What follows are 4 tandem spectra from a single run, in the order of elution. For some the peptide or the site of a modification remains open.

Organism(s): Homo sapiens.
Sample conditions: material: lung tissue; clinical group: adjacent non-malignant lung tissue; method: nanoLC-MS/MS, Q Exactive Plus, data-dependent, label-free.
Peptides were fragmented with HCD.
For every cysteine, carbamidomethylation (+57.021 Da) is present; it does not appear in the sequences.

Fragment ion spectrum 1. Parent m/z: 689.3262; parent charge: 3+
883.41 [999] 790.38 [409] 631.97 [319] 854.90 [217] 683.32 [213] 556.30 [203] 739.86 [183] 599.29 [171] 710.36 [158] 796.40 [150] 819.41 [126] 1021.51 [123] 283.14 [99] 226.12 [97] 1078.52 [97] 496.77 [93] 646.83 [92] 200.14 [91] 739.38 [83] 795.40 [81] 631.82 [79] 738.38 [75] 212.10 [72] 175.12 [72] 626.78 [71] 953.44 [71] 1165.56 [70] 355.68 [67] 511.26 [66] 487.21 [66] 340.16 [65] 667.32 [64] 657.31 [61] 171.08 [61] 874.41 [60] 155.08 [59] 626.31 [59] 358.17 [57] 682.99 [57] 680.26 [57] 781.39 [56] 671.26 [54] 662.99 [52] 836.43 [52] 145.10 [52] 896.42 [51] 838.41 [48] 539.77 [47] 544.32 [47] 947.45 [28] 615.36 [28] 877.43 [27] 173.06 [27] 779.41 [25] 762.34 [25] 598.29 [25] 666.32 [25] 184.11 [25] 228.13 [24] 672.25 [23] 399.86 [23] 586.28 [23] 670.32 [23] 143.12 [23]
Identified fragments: 175.12 (y1+), 739.38 (y8+), 836.43 (y9+), 496.77 (y10++), 947.45 (y19++), 631.97 (y19+++), 173.06 (b2+), 819.41 (y9-NH3+), 781.39 (y16-H2O++), 874.41 (y18-H2O++), 683.32 (p-H2O+++)
Suggested sequence: DGQEGTEGKDGRPGQPGAPGR (75%) or other (25%)

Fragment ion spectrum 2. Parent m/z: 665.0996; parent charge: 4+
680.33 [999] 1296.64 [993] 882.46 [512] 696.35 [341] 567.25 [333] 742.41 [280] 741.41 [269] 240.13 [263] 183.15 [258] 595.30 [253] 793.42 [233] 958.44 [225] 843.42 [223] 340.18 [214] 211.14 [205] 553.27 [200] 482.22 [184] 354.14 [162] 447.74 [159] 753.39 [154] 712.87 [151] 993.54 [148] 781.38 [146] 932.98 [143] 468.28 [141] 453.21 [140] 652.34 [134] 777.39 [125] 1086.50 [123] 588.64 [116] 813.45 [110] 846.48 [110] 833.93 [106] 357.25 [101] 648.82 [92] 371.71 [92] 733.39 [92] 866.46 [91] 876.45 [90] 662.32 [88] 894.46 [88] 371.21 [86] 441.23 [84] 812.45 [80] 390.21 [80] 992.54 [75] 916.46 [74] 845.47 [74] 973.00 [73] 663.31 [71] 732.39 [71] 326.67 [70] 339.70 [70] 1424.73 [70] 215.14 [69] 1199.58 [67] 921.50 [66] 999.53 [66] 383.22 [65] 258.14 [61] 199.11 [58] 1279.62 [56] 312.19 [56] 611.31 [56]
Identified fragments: 482.22 (y3+), 595.30 (y4+), 696.35 (y5+), 843.42 (y6+), 958.44 (y7+), 1086.50 (y8+), 1199.58 (y9+), 1296.64 (y10+), 648.82 (y10++), 1424.73 (y11+), 712.87 (y11++), 777.39 (y12++), 833.93 (y13++), 882.46 (y14++), 588.64 (y14+++), 932.98 (y15++), 354.14 (b3+), 453.21 (b4+), 567.25 (b5+), 680.33 (b6+), 793.42 (b7+), 894.46 (b8+), 447.74 (b8++), 1279.62 (y10-NH3+), 662.32 (b6-H2O+), 663.31 (b6-NH3+), 876.45 (b8-H2O+), 973.00 (b17-NH3++), 652.34 (a6+), 866.46 (a8+), 183.15 (int PL-CO), 199.11 (int TP), 211.14 (int PL), 215.14 (int IT), 240.13 (int EK-H2O), 258.14 (int EK), 312.19 (int ITP), 340.18 (int PLE), 441.23 (int TPLE), 468.28 (int PLEK)
Suggested sequence: TDHVNLITPLEKPLQN(deam)FTLCFR (98%)
Elemental formula: C120H189N31O35S
Matched intensity: 75%
Protein's organism: Homo sapiens
Order taken from the database: T1-H3, C20-R22

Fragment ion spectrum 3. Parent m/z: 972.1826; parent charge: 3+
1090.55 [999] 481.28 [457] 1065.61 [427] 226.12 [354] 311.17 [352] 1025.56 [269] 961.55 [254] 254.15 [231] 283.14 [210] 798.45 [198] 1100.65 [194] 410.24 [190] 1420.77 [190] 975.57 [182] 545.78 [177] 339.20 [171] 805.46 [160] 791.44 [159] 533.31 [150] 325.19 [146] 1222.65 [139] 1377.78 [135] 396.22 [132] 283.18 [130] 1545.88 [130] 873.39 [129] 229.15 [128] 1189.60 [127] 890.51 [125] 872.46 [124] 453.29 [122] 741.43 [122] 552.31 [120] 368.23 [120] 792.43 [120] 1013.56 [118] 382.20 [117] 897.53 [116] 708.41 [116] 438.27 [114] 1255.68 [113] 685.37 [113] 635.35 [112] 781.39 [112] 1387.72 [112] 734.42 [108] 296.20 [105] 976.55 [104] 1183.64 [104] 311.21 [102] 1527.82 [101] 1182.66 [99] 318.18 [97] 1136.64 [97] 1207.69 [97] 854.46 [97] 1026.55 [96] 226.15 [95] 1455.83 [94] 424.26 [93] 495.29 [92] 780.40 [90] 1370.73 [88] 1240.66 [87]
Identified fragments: 780.40 (y8+), 1090.55 (y12+), 545.78 (y12++), 1189.60 (y13+), 1527.82 (y17+), 872.46 (b11+), 1240.66 (b15+), 1387.72 (b16+), 1420.77 (y32-NH3++), 854.46 (b11-H2O+), 1222.65 (b15-H2O+), 226.12 (int PGA), 254.15 (int VPG), 311.17 (int VPGG), 339.20 (int PGAL), 438.27 (int PGALV)
Suggested sequence: GAGLGAGLGAFPAVTFPGALVPGGVADAAAAYK (60%) or other (40%)

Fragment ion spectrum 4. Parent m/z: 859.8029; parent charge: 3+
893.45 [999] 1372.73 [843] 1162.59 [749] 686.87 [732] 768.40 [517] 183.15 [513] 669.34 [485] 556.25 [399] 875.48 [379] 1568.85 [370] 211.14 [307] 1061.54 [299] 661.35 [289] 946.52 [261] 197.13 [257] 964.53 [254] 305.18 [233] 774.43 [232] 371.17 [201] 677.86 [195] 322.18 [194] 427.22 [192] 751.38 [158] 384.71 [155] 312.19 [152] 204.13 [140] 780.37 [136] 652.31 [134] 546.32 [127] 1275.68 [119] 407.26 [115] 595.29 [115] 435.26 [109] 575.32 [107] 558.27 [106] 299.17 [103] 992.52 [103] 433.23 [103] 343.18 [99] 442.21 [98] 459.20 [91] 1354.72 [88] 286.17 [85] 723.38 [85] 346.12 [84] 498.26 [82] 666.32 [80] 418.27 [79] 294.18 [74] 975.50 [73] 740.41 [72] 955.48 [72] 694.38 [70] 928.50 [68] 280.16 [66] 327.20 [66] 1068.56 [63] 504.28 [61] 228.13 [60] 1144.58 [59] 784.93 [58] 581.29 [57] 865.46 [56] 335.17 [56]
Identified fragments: 204.13 (y2+), 305.18 (y3+), 418.27 (y4+), 546.32 (y5+), 661.35 (y6+), 774.43 (y7+), 875.48 (y8+), 946.52 (y9+), 1061.54 (y10+), 1162.59 (y11+), 1275.68 (y12+), 1372.73 (y13+), 686.87 (y13++), 1568.85 (y15+), 784.93 (y15++), 928.50 (y9-H2O+), 1144.58 (y11-H2O+), 1354.72 (y13-H2O+), 677.86 (y13-H2O++), 322.18 (b3-NH3+), 435.26 (b4-NH3+), 595.29 (b5-NH3+), 666.32 (b6-NH3+), 780.37 (b7-NH3+), 893.45 (b8-NH3+), 992.52 (b9-NH3+), 183.15 (int IP-CO), 197.13 (int VP), 211.14 (int IP), 228.13 (int NL), 286.17 (int ATL), 294.18 (int PVP), 299.17 (int ANL), 312.19 (int PIT), 327.20 (int NLV), 346.12 (int CAN), 371.17 (int PLC), 407.26 (int PVPI), 427.22 (int PITN(deam)), 442.21 (int PLCA), 459.20 (int LCAN), 498.26 (int PITN(deam)A), 556.25 (int PLCAN), 669.34 (int PLCANL)
Suggested sequence: QIPLCANLVPVPITN(deam)ATLDQITGK (99%)
Elemental formula: C114H193N29O36S
Matched intensity: 82%
Order taken from the database: Q1-V9, P10-V11, G23-K24